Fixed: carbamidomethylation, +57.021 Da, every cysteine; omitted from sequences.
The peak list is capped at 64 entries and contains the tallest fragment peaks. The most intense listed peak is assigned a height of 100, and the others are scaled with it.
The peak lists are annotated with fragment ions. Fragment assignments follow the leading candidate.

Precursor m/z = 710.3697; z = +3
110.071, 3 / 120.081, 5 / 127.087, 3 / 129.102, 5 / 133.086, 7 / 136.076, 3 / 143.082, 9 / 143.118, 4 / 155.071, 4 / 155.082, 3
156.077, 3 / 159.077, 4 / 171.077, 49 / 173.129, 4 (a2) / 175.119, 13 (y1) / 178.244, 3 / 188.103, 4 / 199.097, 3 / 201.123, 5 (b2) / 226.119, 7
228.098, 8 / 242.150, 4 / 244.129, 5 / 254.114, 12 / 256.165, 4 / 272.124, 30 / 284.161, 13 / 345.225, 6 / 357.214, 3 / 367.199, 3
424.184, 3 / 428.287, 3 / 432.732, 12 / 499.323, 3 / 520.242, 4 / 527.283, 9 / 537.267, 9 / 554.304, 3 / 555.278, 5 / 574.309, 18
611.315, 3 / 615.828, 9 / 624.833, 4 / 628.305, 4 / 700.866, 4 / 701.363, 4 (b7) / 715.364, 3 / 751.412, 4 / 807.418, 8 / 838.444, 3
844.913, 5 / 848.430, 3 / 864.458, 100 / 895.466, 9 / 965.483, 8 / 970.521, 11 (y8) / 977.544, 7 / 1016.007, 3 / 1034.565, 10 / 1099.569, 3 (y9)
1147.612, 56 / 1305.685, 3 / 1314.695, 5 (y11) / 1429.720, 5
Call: VTGAICVNSKEPEVLLEN(+0.98)R
Assignment confidence: 0.45
Next best: none close
Measured neutral mass: 2128.087 Da

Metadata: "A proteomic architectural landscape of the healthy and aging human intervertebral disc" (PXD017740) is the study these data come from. Organism(s): Homo sapiens. Experimental condition: material: intervertebral disc; extract: 4M guanidine hydrochloride extract, tryptic peptides; fraction: high pH reversed-phase fraction 2. The digest was prepared with trypsin. Data were collected with HCD fragmentation on Orbitrap Fusion Lumos.